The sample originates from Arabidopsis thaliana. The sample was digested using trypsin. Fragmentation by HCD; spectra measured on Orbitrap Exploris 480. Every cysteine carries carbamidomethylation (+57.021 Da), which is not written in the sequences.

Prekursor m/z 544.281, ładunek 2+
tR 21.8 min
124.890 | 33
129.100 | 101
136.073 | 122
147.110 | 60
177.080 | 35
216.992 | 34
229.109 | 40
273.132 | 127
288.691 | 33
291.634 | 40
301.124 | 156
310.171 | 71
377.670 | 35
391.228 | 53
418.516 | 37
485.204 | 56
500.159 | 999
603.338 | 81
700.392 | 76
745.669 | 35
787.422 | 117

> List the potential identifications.
HYSPPPVYK, 0.99

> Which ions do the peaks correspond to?
147.110	y1
310.171	y2
603.338	y5
700.392	y6
787.422	y7
301.124	b2
485.204	b4
291.634	b5++
129.100	y1-H2O
391.228	y3-H2O
273.132	a2
136.073	immonium Y

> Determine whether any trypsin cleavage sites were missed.
No.

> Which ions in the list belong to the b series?
b2, b4 and b5.